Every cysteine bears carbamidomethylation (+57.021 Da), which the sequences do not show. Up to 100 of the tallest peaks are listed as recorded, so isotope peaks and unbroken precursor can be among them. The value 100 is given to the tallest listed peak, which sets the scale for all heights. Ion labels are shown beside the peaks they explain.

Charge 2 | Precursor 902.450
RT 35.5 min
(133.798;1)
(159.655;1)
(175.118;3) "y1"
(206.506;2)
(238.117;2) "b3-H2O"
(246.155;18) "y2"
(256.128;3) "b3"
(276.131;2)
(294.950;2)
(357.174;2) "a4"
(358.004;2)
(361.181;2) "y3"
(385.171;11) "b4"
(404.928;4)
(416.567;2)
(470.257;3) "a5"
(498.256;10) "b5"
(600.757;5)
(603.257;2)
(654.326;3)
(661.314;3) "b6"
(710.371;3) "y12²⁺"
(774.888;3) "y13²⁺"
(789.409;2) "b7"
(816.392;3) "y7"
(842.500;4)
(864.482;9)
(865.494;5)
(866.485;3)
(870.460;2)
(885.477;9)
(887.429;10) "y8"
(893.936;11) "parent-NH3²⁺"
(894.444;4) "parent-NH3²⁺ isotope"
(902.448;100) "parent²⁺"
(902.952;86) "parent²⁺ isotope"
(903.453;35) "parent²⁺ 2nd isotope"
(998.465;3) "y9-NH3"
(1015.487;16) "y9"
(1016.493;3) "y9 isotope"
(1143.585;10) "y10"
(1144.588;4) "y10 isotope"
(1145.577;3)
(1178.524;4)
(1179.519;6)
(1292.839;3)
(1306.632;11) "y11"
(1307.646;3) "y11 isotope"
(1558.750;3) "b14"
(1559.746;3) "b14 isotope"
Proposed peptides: {"SPAELYKQANNNIDAR": 0.99}
PTMs: none
Elemental formula: C76H122N24O27
Source protein: Protocadherin alpha-C2 (PCDHAC2, Q9Y5I4)
Species: Homo sapiens
Measured neutral mass: 1802.885 Da
Residues whose order the peaks leave open: S1-A3, N10-I13

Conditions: The sample comes from Homo sapiens. Digestion enzyme: trypsin. These are HCD spectra.